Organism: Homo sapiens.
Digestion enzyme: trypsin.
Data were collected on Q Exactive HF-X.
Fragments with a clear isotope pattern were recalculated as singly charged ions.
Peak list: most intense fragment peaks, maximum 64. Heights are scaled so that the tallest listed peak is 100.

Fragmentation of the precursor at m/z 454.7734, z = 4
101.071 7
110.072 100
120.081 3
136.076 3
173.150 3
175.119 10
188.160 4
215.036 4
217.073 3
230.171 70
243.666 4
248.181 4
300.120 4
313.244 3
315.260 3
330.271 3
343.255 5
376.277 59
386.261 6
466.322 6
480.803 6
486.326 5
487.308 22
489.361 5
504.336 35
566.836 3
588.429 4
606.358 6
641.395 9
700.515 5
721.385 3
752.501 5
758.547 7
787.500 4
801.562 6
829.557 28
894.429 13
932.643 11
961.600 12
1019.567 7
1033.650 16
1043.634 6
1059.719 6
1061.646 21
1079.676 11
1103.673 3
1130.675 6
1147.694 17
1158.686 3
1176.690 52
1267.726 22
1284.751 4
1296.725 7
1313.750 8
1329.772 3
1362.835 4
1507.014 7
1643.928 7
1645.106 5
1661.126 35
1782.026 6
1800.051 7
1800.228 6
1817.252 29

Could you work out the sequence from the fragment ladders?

The precursor m/z of 454.7734 at charge 4+ translates to a neutral mass of 1815.064 Da.

We read the y series from the C-terminus, starting from water plus a proton (19.018):
y1 376.277: +357.259 = K(+229.16)
y2 504.336: +128.059 = Q
y3 641.395: +137.059 = H
Taking the last y ion from MH+ leaves 1174.68 = residues left unassigned

From the N-terminus, the b series, with one proton (1.007) as its origin:
b1 343.255: +342.248 = L/I with the terminal +229.16
b2 700.515: +357.260 = K(+229.16)
b3 829.557: +129.042 = E
b5 1061.646: +232.089 = a gap that could be M + T

b 1061.646 plus y 641.395 differs from the neutral mass plus two protons by 114.04 = N

Combined: (tmt)-LK(tmt)E[232.089]NHQK(tmt). These steps give only the mass of each gap. Each L may be isoleucine.

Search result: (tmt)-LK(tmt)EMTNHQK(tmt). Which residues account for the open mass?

232.089 = MT (calculated 232.088)
Calculated mass 1815.065 Da; observed 1815.064 Da.

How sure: 99%
Labelled peaks: 376.28 (y1), 504.34 (y2), 641.40 (y3), 343.26 (b1), 700.52 (b2), 829.56 (b3), 480.80 (b4^2), 1061.65 (b5), 486.33 (y2-H2O), 487.31 (y2-NH3), 1043.63 (b5-H2O), 315.26 (a1), 801.56 (a3), 1033.65 (a5), 101.07 (immonium Q), 110.07 (immonium H), 230.17 (tag ion)